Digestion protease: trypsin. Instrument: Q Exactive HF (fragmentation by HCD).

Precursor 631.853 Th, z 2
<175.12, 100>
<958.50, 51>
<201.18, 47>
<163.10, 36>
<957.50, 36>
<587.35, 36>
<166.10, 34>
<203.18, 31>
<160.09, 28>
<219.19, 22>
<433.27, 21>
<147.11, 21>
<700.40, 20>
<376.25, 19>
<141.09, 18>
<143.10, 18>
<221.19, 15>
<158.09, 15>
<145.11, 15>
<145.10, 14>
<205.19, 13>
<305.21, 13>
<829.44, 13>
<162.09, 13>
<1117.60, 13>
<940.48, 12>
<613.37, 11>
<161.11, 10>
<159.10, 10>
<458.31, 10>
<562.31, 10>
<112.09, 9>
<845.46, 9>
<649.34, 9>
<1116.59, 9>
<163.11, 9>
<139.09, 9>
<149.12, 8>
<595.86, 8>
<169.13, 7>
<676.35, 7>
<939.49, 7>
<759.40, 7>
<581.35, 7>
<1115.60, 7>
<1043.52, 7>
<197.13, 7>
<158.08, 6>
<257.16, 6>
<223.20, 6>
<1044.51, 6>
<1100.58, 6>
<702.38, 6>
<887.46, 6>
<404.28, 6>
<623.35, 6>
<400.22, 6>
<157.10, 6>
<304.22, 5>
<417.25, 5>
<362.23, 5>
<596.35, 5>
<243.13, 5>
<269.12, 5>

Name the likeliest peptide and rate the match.
(itraq8)-AQGN(deam)EALVR [95%]

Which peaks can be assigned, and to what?
m/z 112.09: R-NH3 immonium
m/z 158.09: y1-NH3
m/z 175.12: y1
m/z 257.16: y2-NH3
m/z 376.25: b1
m/z 458.31: y4
m/z 587.35: y5
m/z 623.35: precursor-NH3++
m/z 676.35: b4
m/z 702.38: y6
m/z 759.40: y7
m/z 887.46: y8

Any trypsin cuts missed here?
None were missed.